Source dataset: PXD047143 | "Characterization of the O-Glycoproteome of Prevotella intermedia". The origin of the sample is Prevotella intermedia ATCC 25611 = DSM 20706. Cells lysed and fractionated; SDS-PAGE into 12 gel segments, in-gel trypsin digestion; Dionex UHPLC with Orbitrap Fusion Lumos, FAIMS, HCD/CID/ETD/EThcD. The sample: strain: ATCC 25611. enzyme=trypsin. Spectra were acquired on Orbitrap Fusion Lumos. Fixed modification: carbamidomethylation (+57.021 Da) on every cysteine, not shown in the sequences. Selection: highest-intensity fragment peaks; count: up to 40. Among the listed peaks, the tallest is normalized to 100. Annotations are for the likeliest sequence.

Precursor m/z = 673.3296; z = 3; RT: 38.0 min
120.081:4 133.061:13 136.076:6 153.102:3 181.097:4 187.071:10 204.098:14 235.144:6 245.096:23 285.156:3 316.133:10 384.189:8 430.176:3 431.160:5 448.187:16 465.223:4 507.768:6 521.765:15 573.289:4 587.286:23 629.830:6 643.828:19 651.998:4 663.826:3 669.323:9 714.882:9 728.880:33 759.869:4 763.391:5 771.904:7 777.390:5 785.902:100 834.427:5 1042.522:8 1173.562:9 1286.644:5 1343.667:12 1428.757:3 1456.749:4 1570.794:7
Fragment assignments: 133.06 y1 +N, 204.10 y2 +A, 448.19 y4 +PM(+15.99), 669.32 b5, 465.22 b7^2 +PY, 1042.52 b8 +L, 521.77 b8^2, 1173.56 b9 +M, 587.29 b9^2, 1286.64 b10 +L, 643.83 b10^2, 1343.67 b11 +G, 1456.75 b12 +I, 728.88 b12^2, 1570.79 b13 +N, 785.90 b13^2, 834.43 b14^2 +P, 187.07 y2-17, 384.19 y4-64, 430.18 y4-18, 431.16 y4-17, 245.10 b2-17, 663.83 b11-17^2, 777.39 b13-17^2, 1428.76 a12, 652.00 precursor-64^3, 285.16 internal GIN, 316.13 internal PM(+15.99)A, 120.08 F immonium, 136.08 Y immonium
Candidate peptides: {"FNNHRPYLMLGINPM(+15.99)AN": "98%"}
Modified residues: oxidation on M15; Elemental formula: C89H136N26O24S2; Calculated monoisotopic mass: 2016.9662 Da; Precursor error: +0.4 ppm; Explained intensity: 88%; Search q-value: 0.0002; Precursor neutral mass: 2016.967 Da; Peptide ends: one end was not made by the enzyme; Order taken from the database: F1-R5, P6-Y7